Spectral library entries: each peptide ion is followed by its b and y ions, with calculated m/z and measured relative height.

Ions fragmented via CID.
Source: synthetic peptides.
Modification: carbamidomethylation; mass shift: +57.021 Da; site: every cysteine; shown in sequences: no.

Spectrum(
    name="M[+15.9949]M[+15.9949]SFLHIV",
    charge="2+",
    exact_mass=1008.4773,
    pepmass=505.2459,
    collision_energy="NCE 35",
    peaks=[(231.170, 14, "y2"), (241.160, 1, "y4++"), (295.078, 17, "b2"), (358.211, 2, "y6++"), (368.229, 17, "y3"), (382.110, 5, "b3"), (390.164, 86, "b6++"), (431.728, 2, "y7++"), (446.706, 100, "b7++"), (481.313, 11, "y4"), (529.179, 2, "b4"), (628.382, 10, "y5"), (642.263, 8, "b5"), (715.414, 33, "y6"), (779.321, 33, "b6"), (862.449, 2, "y7"), (892.406, 2, "b7")]
)

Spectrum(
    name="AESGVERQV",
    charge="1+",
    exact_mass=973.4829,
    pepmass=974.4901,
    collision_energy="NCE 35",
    peaks=[(345.140, 1, "b4"), (402.246, 13, "y3"), (444.209, 2, "b5"), (531.289, 1, "y4"), (573.251, 2, "b6"), (630.357, 1, "y5"), (687.378, 5, "y6"), (729.353, 28, "b7"), (774.410, 100, "y7"), (857.411, 11, "b8"), (903.453, 1, "y8")]
)

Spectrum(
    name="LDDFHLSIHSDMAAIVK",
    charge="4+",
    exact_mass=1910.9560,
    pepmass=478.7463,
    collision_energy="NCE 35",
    peaks=[(147.113, 5, "y1"), (180.136, 1, "y3++"), (229.118, 37, "b2"), (246.181, 8, "y2"), (251.173, 5, "y5++"), (314.640, 40, "b5++"), (324.504, 1, "y9+++"), (344.145, 40, "b3"), (359.265, 7, "y3"), (360.182, 16, "b9+++"), (362.199, 5, "y10+++"), (371.182, 9, "b6++"), (374.207, 5, "y7++"), (389.193, 11, "b10+++"), (391.210, 4, "y11+++"), (414.698, 7, "b7++"), (417.723, 17, "y8++"), (427.535, 56, "b11+++"), (428.904, 12, "y12+++"), (430.302, 20, "y4"), (471.215, 13, "b12+++"), (471.240, 13, "b8++"), (486.253, 12, "y9++"), (491.214, 2, "b4"), (501.340, 19, "y5"), (518.573, 15, "b14+++"), (539.769, 22, "b9++"), (542.795, 14, "y10++"), (556.268, 100, "b15+++"), (583.285, 9, "b10++"), (586.311, 40, "y11++"), (589.291, 17, "b16+++"), (628.273, 14, "b5"), (632.380, 30, "y6"), (640.799, 10, "b11++"), (642.853, 68, "y12++"), (706.319, 14, "b12++"), (711.382, 15, "y13++"), (741.357, 1, "b6"), (741.838, 10, "b13++"), (747.407, 16, "y7"), (777.356, 38, "b14++"), (784.916, 3, "y14++"), (828.389, 5, "b7"), (833.898, 6, "b15++"), (834.439, 33, "y8"), (842.430, 1, "y15++"), (883.433, 1, "b16++"), (899.943, 1, "y16++"), (941.473, 2, "b8"), (971.498, 1, "y9"), (1078.532, 1, "b9"), (1553.705, 1, "b14")]
)